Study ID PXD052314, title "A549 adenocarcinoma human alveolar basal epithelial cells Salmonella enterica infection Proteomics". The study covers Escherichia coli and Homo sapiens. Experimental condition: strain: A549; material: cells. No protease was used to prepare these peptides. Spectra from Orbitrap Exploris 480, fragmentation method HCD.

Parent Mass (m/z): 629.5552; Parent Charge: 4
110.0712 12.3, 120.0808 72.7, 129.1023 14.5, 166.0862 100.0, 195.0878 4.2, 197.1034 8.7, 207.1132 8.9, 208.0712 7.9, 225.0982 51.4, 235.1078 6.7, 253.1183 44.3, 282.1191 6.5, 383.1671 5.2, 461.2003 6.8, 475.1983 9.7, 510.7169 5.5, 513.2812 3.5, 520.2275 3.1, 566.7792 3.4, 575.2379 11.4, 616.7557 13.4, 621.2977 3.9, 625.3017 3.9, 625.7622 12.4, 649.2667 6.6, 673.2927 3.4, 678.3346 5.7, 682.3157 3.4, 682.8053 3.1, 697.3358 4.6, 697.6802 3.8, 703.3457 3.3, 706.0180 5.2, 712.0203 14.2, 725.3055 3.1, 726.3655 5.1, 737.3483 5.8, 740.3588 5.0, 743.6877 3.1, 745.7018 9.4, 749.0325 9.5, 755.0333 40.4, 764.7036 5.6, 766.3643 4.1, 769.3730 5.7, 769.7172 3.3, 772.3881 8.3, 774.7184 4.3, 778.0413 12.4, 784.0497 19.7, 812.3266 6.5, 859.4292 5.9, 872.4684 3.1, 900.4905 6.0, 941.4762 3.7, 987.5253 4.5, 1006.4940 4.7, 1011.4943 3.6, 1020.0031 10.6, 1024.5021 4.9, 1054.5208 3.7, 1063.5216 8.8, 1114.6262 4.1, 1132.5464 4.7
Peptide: SHGTHEYHAETIKNVRTATESF (0.99)
PTMs: none
Chemical formula: C108H163N33O37
Calculated monoisotopic mass: 2514.1888 Da
Cleavages seen: 15 of 21
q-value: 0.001
Observed mass: 2514.192 Da
Matched peaks:
mz,ion
110.0712,imm. H
120.0808,imm. F
166.0862,y1
195.0878,HG internal
197.1034,a2
225.0982,b2
235.1078,y2-H2O
253.1183,y2
282.1191,b3
383.1671,b4
475.1983,b8++
510.7169,b9++
520.2275,b5
575.2379,b10++
616.7557,b11-H2O++
625.3017,parent-NH3++++
625.7622,b11++
649.2667,b6
673.2927,b12-H2O++
678.3346,b18+++
712.0203,b19+++
737.3483,b13-H2O++
755.0333,b20+++
784.0497,b21+++
812.3266,b7
1006.4940,y9-H2O
1024.5021,y9